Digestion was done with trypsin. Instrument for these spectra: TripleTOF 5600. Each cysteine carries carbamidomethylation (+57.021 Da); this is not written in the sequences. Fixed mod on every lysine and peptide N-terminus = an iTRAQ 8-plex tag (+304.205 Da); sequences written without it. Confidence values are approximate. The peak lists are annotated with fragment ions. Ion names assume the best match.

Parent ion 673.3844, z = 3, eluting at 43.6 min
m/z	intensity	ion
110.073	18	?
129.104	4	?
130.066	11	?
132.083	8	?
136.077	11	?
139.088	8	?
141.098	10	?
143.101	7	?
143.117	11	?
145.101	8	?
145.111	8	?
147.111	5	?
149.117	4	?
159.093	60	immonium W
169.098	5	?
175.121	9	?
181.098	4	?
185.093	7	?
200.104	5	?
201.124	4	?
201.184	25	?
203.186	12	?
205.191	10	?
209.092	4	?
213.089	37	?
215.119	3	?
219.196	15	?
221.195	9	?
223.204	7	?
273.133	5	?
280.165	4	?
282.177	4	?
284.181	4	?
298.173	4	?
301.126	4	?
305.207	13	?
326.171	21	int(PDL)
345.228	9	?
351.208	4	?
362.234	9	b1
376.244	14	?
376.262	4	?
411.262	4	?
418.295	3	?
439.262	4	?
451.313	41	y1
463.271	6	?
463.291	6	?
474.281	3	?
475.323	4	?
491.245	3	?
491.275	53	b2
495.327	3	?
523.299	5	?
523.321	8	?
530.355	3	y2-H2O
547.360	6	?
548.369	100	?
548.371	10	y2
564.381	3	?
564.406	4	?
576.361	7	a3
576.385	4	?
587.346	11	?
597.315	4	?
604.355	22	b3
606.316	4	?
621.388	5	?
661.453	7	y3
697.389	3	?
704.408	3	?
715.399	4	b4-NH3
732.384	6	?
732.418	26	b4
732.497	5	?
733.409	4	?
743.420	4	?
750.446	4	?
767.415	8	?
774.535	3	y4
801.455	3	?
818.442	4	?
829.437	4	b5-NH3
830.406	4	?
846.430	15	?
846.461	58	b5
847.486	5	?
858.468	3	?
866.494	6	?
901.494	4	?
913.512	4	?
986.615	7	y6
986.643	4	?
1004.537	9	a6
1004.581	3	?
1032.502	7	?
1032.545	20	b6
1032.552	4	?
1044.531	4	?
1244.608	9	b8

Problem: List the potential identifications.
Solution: {"GELQNWPDLLPK": "99%"}

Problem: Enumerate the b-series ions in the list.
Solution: b1, b2, b3, b4, b5, b6 and b8.

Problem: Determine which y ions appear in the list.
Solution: y1, y2, y3, y4 and y6.

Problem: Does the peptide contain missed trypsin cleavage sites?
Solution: No missed sites.

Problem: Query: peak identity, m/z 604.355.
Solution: m/z: 604.355 | Ion: b3 | Description: the first 3 residues (GEL), charge 1+